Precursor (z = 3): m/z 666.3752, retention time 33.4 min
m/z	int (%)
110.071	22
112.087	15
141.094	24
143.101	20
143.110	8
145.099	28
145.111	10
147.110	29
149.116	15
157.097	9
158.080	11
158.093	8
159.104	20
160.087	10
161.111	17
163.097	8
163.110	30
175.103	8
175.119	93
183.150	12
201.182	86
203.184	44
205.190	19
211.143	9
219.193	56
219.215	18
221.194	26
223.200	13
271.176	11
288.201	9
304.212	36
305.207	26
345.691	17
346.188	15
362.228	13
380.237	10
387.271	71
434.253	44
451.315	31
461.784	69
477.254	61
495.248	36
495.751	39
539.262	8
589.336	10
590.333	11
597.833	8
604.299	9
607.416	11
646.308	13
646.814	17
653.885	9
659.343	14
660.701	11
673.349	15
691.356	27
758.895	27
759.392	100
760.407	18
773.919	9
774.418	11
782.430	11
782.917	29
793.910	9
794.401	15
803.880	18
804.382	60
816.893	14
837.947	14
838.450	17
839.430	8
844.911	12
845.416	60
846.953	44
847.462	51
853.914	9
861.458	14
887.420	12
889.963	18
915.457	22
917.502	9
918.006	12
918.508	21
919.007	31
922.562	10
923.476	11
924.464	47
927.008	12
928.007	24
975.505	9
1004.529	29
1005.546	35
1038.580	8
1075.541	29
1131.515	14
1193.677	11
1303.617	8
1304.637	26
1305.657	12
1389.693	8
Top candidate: [+304.2054]-EQELGVDLSDRK[+304.2054], leaning
Precursor neutral mass: 1996.104 Da
Identified fragments:
immonium R-NH3	112.087
y2++	304.212
b1+	434.253
y1+	451.315
y5++	461.784
y2+	607.416
y9++	653.885
parent-NH3+++	660.701
b3-H2O+	673.349
b3+	691.356
y11++	782.430
b5+	861.458
y5+	922.562
b7+	1075.541
y8+	1193.677

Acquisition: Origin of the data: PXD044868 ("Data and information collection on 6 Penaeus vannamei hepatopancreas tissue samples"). Sample organism: Penaeus vannamei. Recorded for this sample: material: hepatopancreas; treatment: white spot syndrome virus infection; time: 12 h post infection. The digestion used trypsin. The instrument was Q Exactive HF.